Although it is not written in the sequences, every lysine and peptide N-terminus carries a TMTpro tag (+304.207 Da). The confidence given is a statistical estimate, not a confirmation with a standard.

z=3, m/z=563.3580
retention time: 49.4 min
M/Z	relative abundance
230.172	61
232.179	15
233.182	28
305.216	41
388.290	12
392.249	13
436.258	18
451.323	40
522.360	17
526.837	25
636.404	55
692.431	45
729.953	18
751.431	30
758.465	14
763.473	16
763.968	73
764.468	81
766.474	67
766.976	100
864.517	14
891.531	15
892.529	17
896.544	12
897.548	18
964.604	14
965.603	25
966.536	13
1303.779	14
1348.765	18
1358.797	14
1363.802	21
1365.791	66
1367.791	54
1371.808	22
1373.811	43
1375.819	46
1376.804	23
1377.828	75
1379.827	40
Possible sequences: {"SKIDNAK": 0.90}
Modifications: only the fixed ones | Elemental formula: C56[13C]21H133N13[15N]6O21 | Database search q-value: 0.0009 | Protein's organism: Mus musculus | Residues the ladder does not order: none
Fragment annotation:
305.216: cleaved tag
392.249: b1
451.323: y1
522.360: y2
526.837: b4++
636.404: y3
751.431: y4
864.517: y5

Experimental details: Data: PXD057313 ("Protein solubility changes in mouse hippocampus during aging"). Species: Mus musculus. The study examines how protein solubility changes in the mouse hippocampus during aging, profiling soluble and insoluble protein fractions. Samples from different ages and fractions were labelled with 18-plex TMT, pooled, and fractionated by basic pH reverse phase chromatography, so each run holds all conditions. Sample details: run type: fraction series; material: hippocampus; fraction: 8. The protein sample was treated with trypsin for digestion. Instrument used: Orbitrap Exploris 480. Fragmentation used: HCD.